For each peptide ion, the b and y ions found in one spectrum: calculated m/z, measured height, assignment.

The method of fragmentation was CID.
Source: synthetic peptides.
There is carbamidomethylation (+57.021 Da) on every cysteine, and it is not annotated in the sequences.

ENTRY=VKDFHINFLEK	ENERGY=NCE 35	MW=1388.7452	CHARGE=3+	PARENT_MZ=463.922
(138.581 2) = y2++
(147.113 63) = y1+
(172.102 2) = b3++
(195.123 3) = y3++
(228.171 191) = b2+
(245.637 5) = b4++
(268.658 21) = y4++
(276.155 45) = y2+
(314.166 179) = b5++
(325.679 39) = y5++
(343.198 390) = b3+
(370.708 96) = b6++
(389.239 56) = y3+
(490.266 9) = b4+
(501.264 63) = b8++
(524.285 994) = y8++
(536.308 156) = y4+
(557.806 94) = b9++
(622.327 229) = b10++
(627.325 289) = b5+
(645.846 1000) = y10++
(650.351 502) = y5+
(740.409 22) = b6+
(763.435 407) = y6+
(854.452 15) = b7+
(900.494 38) = y7+
(1001.520 16) = b8+
(1047.562 20) = y8+
(1114.604 10) = b9+
(1162.589 15) = y9+
(1243.647 1) = b10+
$$$$

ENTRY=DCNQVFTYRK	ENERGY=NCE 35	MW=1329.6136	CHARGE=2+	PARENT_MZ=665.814
(276.065 87) = b2+
(303.214 42) = y2+
(390.108 27) = b3+
(407.235 35) = y6++
(466.277 81) = y3+
(471.264 7) = y7++
(518.166 144) = b4+
(528.285 110) = y8++
(567.325 239) = y4+
(592.761 24) = b9++
(608.301 1000) = y9++
(617.235 131) = b5+
(714.393 495) = y5+
(764.303 31) = b6+
(813.462 254) = y6+
(865.351 13) = b7+
(941.520 94) = y7+
(1028.414 6) = b8+
(1055.563 98) = y8+
(1184.515 46) = b9+
(1215.594 1) = y9+
$$$$

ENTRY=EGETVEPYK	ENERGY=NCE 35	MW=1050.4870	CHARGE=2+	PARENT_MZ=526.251
(147.113 1) = y1+
(187.071 11) = b2+
(310.176 23) = y2+
(316.114 24) = b3+
(318.174 2) = y5++
(368.697 21) = y6++
(407.229 427) = y3+
(417.162 18) = b4+
(433.219 22) = y7++
(461.729 7) = y8++
(536.271 1000) = y4+
(635.340 176) = y5+
(645.273 37) = b6+
(736.388 131) = y6+
(742.325 2) = b7+
(865.430 17) = y7+
(905.389 18) = b8+
(922.452 5) = y8+
$$$$

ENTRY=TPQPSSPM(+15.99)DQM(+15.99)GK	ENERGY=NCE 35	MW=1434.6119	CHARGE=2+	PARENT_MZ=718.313
(204.134 2) = y2+
(327.166 44) = b3+
(351.170 50) = y3+
(371.149 6) = y6++
(419.675 113) = y7++
(424.219 8) = b4+
(463.191 76) = y8++
(479.228 177) = y4+
(511.251 51) = b5+
(555.234 94) = y10++
(594.255 86) = y5+
(598.283 101) = b6+
(619.263 180) = y11++
(667.789 164) = y12++
(741.291 46) = y6+
(838.343 381) = y7+
(842.371 22) = b8+
(925.375 90) = y8+
(957.398 223) = b9+
(1012.407 74) = y9+
(1085.457 27) = b10+
(1109.460 1000) = y10+
(1232.492 19) = b11+
(1237.519 29) = y11+
(1289.514 10) = b12+
$$$$

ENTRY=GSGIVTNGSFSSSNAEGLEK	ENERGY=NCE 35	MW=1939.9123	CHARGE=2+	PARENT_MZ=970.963
(276.155 31) = y2+
(315.166 40) = b4+
(389.239 9) = y3+
(414.235 183) = b5+
(446.261 256) = y4+
(511.243 68) = y10++
(515.282 49) = b6+
(575.304 208) = y5+
(629.325 48) = b7+
(646.341 236) = y6+
(686.347 67) = b8+
(713.826 125) = y14++
(760.384 177) = y7+
(764.350 35) = y15++
(813.884 196) = y16++
(847.416 377) = y8+
(870.426 80) = y17++
(898.937 145) = y18++
(920.447 182) = b10+
(934.448 637) = y9+
(942.453 150) = y19++
(1007.479 120) = b11+
(1021.480 888) = y10+
(1094.511 36) = b12+
(1168.548 550) = y11+
(1255.580 391) = y12+
(1295.586 171) = b14+
(1312.602 890) = y13+
(1366.623 125) = b15+
(1495.666 225) = b16+
(1527.692 1000) = y15+
(1552.687 121) = b17+
(1626.761 252) = y16+
(1665.771 131) = b18+
(1739.845 24) = y17+
(1794.814 185) = b19+
$$$$

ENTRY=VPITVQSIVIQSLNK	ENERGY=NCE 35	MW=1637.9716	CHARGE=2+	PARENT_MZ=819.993
(261.156 51) = y2+
(310.213 41) = b3+
(374.240 34) = y3+
(401.245 6) = y7++
(411.260 175) = b4+
(461.272 248) = y4+
(501.303 17) = y9++
(510.329 172) = b5+
(565.332 13) = y10++
(589.330 266) = y5+
(638.387 316) = b6+
(665.390 25) = y12++
(702.414 569) = y6+
(721.932 119) = y13++
(725.419 213) = b7+
(770.459 621) = y14++
(801.483 898) = y7+
(838.503 205) = b8+
(914.567 585) = y8+
(937.572 232) = b9+
(1001.599 1000) = y9+
(1050.656 211) = b10+
(1129.658 958) = y10+
(1178.714 199) = b11+
(1228.726 391) = y11+
(1265.746 28) = b12+
(1329.774 599) = y12+
(1378.830 64) = b13+
(1442.858 171) = y13+
(1492.873 47) = b14+
(1539.911 8) = y14+
$$$$

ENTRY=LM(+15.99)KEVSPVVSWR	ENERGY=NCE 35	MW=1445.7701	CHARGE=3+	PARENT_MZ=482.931
(175.119 23) = y1+
(181.103 8) = y2++
(195.114 1) = b3++
(224.619 5) = y3++
(259.636 2) = b4++
(261.127 30) = b2+
(274.153 75) = y4++
(309.170 7) = b5++
(323.687 7) = y5++
(352.686 76) = b6++
(361.198 86) = y2+
(372.214 948) = y6++
(389.222 7) = b3+
(401.212 253) = b7++
(415.730 134) = y7++
(448.230 491) = y3+
(450.747 667) = b8++
(465.264 20) = y8++
(500.281 131) = b9++
(518.264 18) = b4+
(543.797 30) = b10++
(547.299 1000) = y4+
(593.833 177) = y10++
(617.333 94) = b5+
(636.836 9) = b11++
(646.367 158) = y5+
(667.350 104) = y11++
(704.365 401) = b6+
(743.420 175) = y6+
(801.417 15) = b7+
(830.452 7) = y7+
(900.486 71) = b8+
(929.520 1) = y8+
(999.554 2) = b9+
(1058.563 2) = y9+
$$$$

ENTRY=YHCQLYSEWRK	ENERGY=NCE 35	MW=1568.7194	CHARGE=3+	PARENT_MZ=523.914
(147.113 2) = y1+
(152.111 1) = y2++
(245.150 36) = y3++
(295.113 14) = b4++
(301.130 439) = b2+
(303.214 26) = y2+
(309.672 9) = y4++
(351.655 22) = b5++
(353.188 133) = y5++
(433.187 35) = b6++
(434.719 108) = y6++
(461.160 45) = b3+
(476.703 22) = b7++
(489.293 162) = y3+
(491.261 58) = y7++
(541.224 11) = b8++
(555.291 52) = y8++
(589.219 97) = b4+
(618.336 126) = y4+
(634.264 15) = b9++
(635.306 1000) = y9++
(702.303 279) = b5+
(703.835 267) = y10++
(705.368 422) = y5+
(712.314 93) = b10++
(865.366 47) = b6+
(868.431 115) = y6+
(952.398 6) = b7+
(981.515 22) = y7+
(1081.441 15) = b8+
(1109.574 2) = y8+
(1267.520 1) = b9+
(1269.604 1) = y9+
$$$$

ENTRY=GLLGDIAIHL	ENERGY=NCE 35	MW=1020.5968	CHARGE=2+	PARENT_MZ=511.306
(171.113 113) = b2+
(269.161 207) = y2+
(283.687 4) = y5++
(284.197 210) = b3+
(341.200 73) = y6++
(341.218 73) = b4+
(369.711 3) = y7++
(382.245 172) = y3+
(426.253 1000) = y8++
(445.758 421) = b9++
(453.282 360) = y4+
(456.245 121) = b5+
(482.795 102) = y9++
(566.366 204) = y5+
(569.329 240) = b6+
(640.366 122) = b7+
(681.393 185) = y6+
(738.414 815) = y7+
(753.451 175) = b8+
(851.499 392) = y8+
(890.509 105) = b9+
(964.583 1) = y9+
$$$$

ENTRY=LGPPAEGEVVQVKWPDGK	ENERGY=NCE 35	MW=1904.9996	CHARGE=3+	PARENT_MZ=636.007
(204.134 100) = y2+
(208.611 6) = y4++
(268.166 40) = b3+
(319.161 4) = y3+
(365.218 29) = b4+
(365.698 29) = y6++
(415.232 12) = y7++
(416.214 16) = y4+
(436.255 21) = b5+
(479.261 52) = y8++
(528.795 41) = y9++
(565.298 40) = b6+
(578.330 28) = y10++
(602.293 39) = y5+
(622.320 75) = b7+
(671.362 78) = y12++
(730.388 40) = y6+
(735.883 57) = y13++
(745.904 85) = b14++
(751.362 18) = b8+
(771.402 91) = y14++
(794.430 10) = b15++
(819.928 1000) = y15++
(829.457 29) = y7+
(851.944 298) = b16++
(868.454 400) = y16++
(880.454 3) = b17++
(896.965 362) = y17++
(949.499 9) = b10+
(957.515 20) = y8+
(1155.652 3) = y10+
(1176.626 22) = b12+
(1304.721 2) = b13+
$$$$

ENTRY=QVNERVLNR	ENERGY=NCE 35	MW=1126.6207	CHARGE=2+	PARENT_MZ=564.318
(175.119 582) = y1+
(228.134 62) = b2+
(251.161 47) = y4++
(289.162 377) = y2+
(314.164 6) = b5++
(329.211 928) = y5++
(342.177 73) = b3+
(393.733 130) = y6++
(402.246 546) = y3+
(420.240 42) = b7++
(450.754 250) = y7++
(471.220 193) = b4+
(477.262 202) = b8++
(500.288 313) = y8++
(501.314 1000) = y4+
(627.321 210) = b5+
(657.415 335) = y5+
(726.389 271) = b6+
(786.458 49) = y6+
(839.473 287) = b7+
(900.501 38) = y7+
(953.516 987) = b8+
(999.569 12) = y8+
$$$$